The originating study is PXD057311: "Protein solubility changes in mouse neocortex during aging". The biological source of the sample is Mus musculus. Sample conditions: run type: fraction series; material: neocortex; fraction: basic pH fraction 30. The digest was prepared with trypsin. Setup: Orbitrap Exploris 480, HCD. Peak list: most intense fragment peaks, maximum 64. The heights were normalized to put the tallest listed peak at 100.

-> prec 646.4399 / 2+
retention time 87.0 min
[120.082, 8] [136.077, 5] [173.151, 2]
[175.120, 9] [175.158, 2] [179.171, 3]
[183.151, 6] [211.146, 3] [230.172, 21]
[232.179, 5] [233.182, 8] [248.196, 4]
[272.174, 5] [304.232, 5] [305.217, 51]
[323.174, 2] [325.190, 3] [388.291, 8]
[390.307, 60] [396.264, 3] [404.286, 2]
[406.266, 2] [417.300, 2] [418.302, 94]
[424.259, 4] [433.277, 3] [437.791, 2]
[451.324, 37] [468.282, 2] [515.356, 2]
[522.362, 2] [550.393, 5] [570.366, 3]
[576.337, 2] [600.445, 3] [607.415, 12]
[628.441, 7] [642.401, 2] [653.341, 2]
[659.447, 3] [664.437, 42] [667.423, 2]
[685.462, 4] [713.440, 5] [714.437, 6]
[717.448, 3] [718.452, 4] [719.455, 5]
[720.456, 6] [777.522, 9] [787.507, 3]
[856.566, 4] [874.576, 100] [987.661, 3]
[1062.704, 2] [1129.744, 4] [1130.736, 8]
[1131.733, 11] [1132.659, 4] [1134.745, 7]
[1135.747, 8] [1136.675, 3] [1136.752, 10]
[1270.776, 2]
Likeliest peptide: (+304.21)-IPIGGVK(+304.21) (confidence 50%) or (+304.21)-LPLGGVK(+304.21) (confidence 50%)
The sequence fits with Ile and with Leu.
Measured neutral mass: 1290.865 Da
Peak labels for the first candidate:
[120.082, 8][?] [136.077, 5][?] [173.151, 2][?]
[175.120, 9][?] [175.158, 2][?] [179.171, 3][?]
[183.151, 6][internal-PI-CO] [211.146, 3][internal-PI] [230.172, 21][?]
[232.179, 5][?] [233.182, 8][?] [248.196, 4][?]
[272.174, 5][?] [304.232, 5][?] [305.217, 51][intact tag]
[323.174, 2][?] [325.190, 3][internal-PIGG] [388.291, 8][?]
[390.307, 60][a1] [396.264, 3][?] [404.286, 2][?]
[406.266, 2][?] [417.300, 2][?] [418.302, 94][b1]
[424.259, 4][internal-PIGGV] [433.277, 3][?] [437.791, 2][y6 2+]
[451.324, 37][y1] [468.282, 2][?] [515.356, 2][b2]
[522.362, 2][?] [550.393, 5][y2] [570.366, 3][?]
[576.337, 2][?] [600.445, 3][a3] [607.415, 12][y3]
[628.441, 7][b3] [642.401, 2][?] [653.341, 2][?]
[659.447, 3][?] [664.437, 42][y4] [667.423, 2][?]
[685.462, 4][b4] [713.440, 5][?] [714.437, 6][?]
[717.448, 3][?] [718.452, 4][?] [719.455, 5][?]
[720.456, 6][?] [777.522, 9][y5] [787.507, 3][?]
[856.566, 4][?] [874.576, 100][y6] [987.661, 3][?]
[1062.704, 2][?] [1129.744, 4][?] [1130.736, 8][?]
[1131.733, 11][?] [1132.659, 4][?] [1134.745, 7][?]
[1135.747, 8][?] [1136.675, 3][?] [1136.752, 10][?]
[1270.776, 2][?]